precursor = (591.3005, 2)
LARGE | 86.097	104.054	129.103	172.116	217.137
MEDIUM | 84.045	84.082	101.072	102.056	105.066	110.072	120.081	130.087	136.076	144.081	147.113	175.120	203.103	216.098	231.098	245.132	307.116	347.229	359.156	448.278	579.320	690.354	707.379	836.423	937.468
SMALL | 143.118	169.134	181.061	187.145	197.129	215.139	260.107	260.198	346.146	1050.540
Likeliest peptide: MLTEQMTSLK
Match confidence: very high
Modified residues: none | Formula: C49H88N12O17S2
Assigned peaks:
84.045	immonium E-H2O
84.082	immonium K-NH3
86.097	immonium L/I
101.072	immonium Q
102.056	immonium E
104.054	immonium M
129.103	y1-H2O
130.087	y1-NH3
147.113	y1
187.145	int LT-CO
197.129	int LT-H2O
203.103	int TE-CO
215.139	int LT
217.137	a2
231.098	int TE
245.132	b2
260.107	int QM
260.198	y2
347.229	y3
359.156	int TEQ
448.278	y4
579.320	y5
690.354	y6-NH3
707.379	y6
836.423	y7
937.468	y8

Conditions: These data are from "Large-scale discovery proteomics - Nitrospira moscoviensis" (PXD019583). The analysed material came from Nitrospira moscoviensis. The sample: strain: M-1; genome: NZ_CP011801.1; material: cells; medium: NOB mineral salts medium with nitrite; setting: membrane bioreactor, steady state; extract: membrane protein fraction (DDM solubilised). Cleaved with trypsin. Instrument | Q Exactive.